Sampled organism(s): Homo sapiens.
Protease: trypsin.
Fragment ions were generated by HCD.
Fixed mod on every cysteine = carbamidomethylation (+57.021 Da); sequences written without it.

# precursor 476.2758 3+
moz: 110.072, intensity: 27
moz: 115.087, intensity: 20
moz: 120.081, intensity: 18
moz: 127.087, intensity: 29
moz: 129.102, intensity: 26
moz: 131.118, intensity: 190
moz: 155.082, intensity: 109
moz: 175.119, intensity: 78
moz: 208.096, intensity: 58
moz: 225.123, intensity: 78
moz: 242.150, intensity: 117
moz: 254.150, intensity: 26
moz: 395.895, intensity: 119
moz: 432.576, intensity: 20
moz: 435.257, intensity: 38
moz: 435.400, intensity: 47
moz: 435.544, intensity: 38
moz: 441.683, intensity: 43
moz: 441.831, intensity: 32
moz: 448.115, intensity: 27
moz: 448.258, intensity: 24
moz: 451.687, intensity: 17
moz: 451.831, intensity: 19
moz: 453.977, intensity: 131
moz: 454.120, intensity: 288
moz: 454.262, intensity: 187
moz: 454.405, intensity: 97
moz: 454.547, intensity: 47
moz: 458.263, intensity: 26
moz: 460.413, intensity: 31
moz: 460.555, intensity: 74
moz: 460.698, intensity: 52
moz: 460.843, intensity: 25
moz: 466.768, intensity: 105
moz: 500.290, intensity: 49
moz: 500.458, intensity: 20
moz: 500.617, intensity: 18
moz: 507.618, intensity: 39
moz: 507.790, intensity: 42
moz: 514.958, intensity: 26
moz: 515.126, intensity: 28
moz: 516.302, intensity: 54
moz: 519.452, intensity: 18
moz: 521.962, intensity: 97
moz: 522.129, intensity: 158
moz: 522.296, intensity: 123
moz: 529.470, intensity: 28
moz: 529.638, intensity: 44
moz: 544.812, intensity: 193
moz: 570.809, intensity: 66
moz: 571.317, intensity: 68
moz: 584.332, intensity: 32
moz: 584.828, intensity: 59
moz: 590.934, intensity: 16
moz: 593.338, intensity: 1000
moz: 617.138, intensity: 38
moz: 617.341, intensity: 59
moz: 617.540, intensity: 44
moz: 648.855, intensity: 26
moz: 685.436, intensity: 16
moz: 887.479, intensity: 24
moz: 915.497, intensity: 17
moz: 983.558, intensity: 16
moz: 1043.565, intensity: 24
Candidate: LQPGVGTSGR[Dimethyl]GTLR [speculative]
Neutral mass: 1425.806 Da
Peak labels:
- 175.119: y1
- 225.123: b2-NH3
- 242.150: b2
- 254.150: internal PGV
- 395.895: y12^3
- 466.768: y9^2
- 507.790: y10-NH3^2
- 516.302: y10^2
- 544.812: y11^2
- 584.332: y12-H2O^2
- 584.828: y12-NH3^2
- 593.338: y12^2
- 648.855: y13-NH3^2
- 915.497: y9-NH3